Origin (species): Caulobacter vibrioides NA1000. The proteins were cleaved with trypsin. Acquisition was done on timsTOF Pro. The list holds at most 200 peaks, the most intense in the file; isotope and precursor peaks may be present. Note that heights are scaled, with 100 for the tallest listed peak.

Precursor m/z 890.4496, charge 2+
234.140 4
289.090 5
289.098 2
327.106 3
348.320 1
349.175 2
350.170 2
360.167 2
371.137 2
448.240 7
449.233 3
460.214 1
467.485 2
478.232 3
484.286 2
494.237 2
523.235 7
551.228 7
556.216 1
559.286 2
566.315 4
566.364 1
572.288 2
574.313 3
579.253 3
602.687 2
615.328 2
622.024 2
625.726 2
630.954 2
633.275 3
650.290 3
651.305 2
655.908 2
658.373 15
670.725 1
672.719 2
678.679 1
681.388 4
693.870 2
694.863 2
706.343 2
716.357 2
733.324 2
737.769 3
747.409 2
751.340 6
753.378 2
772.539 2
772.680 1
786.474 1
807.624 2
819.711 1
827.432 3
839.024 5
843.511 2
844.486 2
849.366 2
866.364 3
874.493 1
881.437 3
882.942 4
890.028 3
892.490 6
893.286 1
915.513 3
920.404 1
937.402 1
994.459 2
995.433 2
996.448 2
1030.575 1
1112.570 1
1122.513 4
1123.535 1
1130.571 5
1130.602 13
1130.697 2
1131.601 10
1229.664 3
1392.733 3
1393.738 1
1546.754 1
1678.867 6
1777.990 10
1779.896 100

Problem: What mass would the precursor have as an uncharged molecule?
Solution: By the relation M = (m/z − 1.00728) × 2, M is 1778.885 Da.

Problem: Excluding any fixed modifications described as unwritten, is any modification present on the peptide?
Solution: Yes, the peptide bears carbamidomethylation on C3.

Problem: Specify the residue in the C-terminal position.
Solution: Lysine [K].

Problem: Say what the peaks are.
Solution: y2 +SK = 234.14; y3 +D = 349.18; y4 +V = 448.24; y6 +PI = 658.37; y7 +K = 786.47; y11 = 1130.60; y12 +V = 1229.66; y12++ = 615.33; y13 +Y = 1392.73; b3 +AGC[Carbamidomethyl] = 289.10; b5 +VY = 551.23; b6 +V = 650.29; b7 +T = 751.34; b8 +D = 866.36; b9 +A = 937.40; b11 +GK = 1122.51; b14++ +PIV = 716.36; b15 +D = 1546.75; y11-H2O = 1112.57; b7-H2O = 733.32; a5 = 523.24; precursor-H2O++ = 881.44; precursor = 1779.90; y11 iso1 = 1131.60; y13 iso1 = 1393.74

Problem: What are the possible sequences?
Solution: AGC[Carbamidomethyl]VYVTDAGKPIVDSK (firm, 99%)

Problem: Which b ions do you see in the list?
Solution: b3, b5, b6, b7, b8, b9, b11, b14 and b15.